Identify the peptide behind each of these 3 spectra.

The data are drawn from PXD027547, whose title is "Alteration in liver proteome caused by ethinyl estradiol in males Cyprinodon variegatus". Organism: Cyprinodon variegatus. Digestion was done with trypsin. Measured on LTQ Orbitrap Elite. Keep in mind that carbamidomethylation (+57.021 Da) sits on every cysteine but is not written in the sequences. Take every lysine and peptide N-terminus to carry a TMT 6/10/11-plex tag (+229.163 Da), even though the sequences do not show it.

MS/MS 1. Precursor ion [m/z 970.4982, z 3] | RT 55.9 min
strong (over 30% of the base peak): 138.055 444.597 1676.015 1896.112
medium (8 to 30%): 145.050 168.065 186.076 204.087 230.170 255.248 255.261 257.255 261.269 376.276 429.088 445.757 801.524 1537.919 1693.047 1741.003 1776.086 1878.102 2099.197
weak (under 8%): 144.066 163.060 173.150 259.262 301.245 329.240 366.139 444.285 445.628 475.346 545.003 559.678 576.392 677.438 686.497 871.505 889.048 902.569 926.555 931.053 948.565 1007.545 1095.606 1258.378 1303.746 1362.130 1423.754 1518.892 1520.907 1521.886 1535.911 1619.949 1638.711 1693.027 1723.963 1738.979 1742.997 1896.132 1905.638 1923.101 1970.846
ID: VKDTN(+1216.42)TTVK (0.90)
Peak annotations: 376.276 y1+, 475.346 y2+, 576.392 y3+, 677.438 y4+, 329.240 b1+, 686.497 b2+, 801.524 b3+, 902.569 b4+, 301.245 a1+, 138.055 oxonium HexNAc fragment, 144.066 oxonium HexNAc fragment, 168.065 oxonium HexNAc-2H2O, 186.076 oxonium HexNAc-H2O, 204.087 oxonium HexNAc, 366.139 oxonium HexHexNAc, 948.565 Y1++, 1693.047 Y0+, 1896.132 Y1+, 2099.197 Y2+, 230.170 tag ion

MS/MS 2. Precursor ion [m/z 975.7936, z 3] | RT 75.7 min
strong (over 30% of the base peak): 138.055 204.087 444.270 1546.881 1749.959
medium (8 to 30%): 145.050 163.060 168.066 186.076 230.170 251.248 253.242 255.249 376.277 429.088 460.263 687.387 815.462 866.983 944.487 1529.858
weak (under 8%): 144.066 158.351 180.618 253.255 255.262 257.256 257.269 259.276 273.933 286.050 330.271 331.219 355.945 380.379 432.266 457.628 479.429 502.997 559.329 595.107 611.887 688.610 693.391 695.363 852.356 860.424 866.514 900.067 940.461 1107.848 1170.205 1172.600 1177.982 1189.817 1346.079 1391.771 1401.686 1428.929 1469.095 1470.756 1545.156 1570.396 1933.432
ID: TEVQQELN(+1378.48)K (0.90)
Peak annotations: 376.277 y1+, 331.219 b1+, 460.263 b2+, 559.329 b3+, 687.387 b4+, 944.487 b6+, 432.266 a2+, 138.055 oxonium HexNAc fragment, 144.066 oxonium HexNAc fragment, 168.066 oxonium HexNAc-2H2O, 186.076 oxonium HexNAc-H2O, 204.087 oxonium HexNAc, 1546.881 Y0+, 1749.959 Y1+, 230.170 tag ion

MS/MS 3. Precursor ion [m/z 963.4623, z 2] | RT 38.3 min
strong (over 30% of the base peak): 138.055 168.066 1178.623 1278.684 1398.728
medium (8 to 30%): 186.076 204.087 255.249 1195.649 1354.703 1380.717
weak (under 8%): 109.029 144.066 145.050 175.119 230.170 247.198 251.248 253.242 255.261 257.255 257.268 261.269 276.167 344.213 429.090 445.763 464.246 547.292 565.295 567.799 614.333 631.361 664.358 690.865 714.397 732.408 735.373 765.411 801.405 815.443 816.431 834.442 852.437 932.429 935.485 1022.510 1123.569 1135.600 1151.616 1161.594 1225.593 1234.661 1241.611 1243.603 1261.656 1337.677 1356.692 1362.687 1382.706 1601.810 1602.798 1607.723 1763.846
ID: N(+730.26)STVTTSTR (0.90)
Peak annotations: 175.119 y1+, 276.167 y2+, 464.246 y4+, 565.295 y5+, 664.358 y6+, 765.411 y7+, 852.437 y8+, 344.213 b1+, 631.361 b4+, 732.408 b5+, 614.333 b4-NH3+, 714.397 b5-H2O+, 815.443 b6-H2O+, 816.431 b6-NH3+, 138.055 oxonium HexNAc fragment, 144.066 oxonium HexNAc fragment, 168.066 oxonium HexNAc-2H2O, 186.076 oxonium HexNAc-H2O, 204.087 oxonium HexNAc, 801.405 Y2++, 1195.649 Y0+, 1398.728 Y1+, 1601.810 Y2+, 1763.846 Y3+, 230.170 tag ion